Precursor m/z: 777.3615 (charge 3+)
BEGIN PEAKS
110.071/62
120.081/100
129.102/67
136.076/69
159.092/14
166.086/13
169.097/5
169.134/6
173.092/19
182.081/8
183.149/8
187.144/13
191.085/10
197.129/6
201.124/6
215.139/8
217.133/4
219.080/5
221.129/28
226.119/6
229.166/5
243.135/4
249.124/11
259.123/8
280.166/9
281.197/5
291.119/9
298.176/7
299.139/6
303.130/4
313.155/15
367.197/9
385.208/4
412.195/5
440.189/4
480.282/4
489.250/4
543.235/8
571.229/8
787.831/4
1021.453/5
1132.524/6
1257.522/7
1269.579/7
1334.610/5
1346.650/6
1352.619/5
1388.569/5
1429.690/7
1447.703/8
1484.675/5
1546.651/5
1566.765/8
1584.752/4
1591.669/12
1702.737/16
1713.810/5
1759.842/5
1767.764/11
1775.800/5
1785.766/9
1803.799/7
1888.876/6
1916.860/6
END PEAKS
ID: MSSGAHGEEGSARMWKTLTFF
Match confidence: almost certain, 99%
Modifications: none
Calculated monoisotopic mass: 2329.0620 Da
Cleavages seen: 10 of 20
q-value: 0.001
From protein: Cytochrome c oxidase subunit 6A1, mitochondrial (COX6A1, P12074)
Residues: 24-44
Precursor neutral mass: 2329.063 Da
Order not shown by the fragments: M1-S2, S3-H6, G7-R13
Annotated peaks:
110.071: imm(H)
120.081: imm(F)
159.092: imm(W)
166.086: y1+
191.085: a2+
219.080: b2+
303.130: int. SSGA
313.155: y2+
543.235: a6+
571.229: b6+
787.831: b15++
1257.522: b13+
1388.569: b14+
1702.737: b16+
1759.842: y15+
1775.800: a17+
1785.766: b17-H2O+
1803.799: b17+
1888.876: a18+
1916.860: b18+

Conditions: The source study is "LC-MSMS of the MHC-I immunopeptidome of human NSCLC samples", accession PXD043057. The sample is from Homo sapiens. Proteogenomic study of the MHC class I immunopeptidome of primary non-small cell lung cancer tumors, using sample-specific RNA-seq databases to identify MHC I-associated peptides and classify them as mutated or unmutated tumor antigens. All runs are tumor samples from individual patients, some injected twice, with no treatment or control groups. Recorded for this sample: material: lung tumor tissue; clinical group: non-small cell lung carcinoma; extract: MHC class I immunoprecipitation (W6/32), eluted peptides. Note that the peptides were measured with no protease digestion. Instrument | orbitrap.